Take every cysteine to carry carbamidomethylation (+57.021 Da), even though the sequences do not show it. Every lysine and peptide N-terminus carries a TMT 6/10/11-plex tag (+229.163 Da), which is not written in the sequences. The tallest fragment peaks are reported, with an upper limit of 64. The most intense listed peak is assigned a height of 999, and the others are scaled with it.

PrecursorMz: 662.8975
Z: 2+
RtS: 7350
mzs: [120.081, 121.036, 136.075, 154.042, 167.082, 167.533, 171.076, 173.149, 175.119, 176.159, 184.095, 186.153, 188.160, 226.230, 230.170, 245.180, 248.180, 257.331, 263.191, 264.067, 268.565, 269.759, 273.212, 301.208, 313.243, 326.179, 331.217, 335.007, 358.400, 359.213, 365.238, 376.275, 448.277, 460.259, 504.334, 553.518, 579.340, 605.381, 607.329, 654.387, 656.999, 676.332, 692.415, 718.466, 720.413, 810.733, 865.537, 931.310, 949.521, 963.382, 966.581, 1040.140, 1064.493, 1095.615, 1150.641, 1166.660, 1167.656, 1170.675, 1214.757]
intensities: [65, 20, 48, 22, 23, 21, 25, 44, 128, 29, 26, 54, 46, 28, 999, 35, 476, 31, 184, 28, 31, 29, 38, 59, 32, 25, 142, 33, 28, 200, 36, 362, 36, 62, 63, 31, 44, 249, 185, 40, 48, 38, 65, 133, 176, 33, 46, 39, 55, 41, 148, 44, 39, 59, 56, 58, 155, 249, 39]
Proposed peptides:
1. ETFLTQK (0.99)
PTMs: only the fixed ones; Chemical formula: C55[13C]8H103N11[15N]2O17; Calculated monoisotopic mass: 1323.7804 Da; Error: +0.0 ppm; Intensity explained: 54%; Backbone bonds with an ion: 6 of 6; Organism: Homo sapiens; Neutral mass: 1323.780 Da; Stretches of unproven order: none
Explained peaks: 230.170 whole tag | 376.275 y(1) | 605.381 y(3) | 359.213 b(1) | 607.329 b(3) | 720.413 b(4) | 966.581 y(6) | 331.217 a(1) | 718.466 y(4) | 692.415 a(4) | 120.081 imm F | 504.334 y(2) | 460.259 b(2) | 949.521 b(6) | 865.537 y(5) | 654.387 parent-17^2

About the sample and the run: This one is from Homo sapiens. Sample details: material: lung tissue; clinical group: never-smoker lung adenocarcinoma without EGFR or ALK alteration; extract: tryptic peptides, high-pH reversed-phase fraction, global proteome; fraction: 5. The proteins had been digested by trypsin. Instrument used: Q Exactive. Fragmentation used: HCD.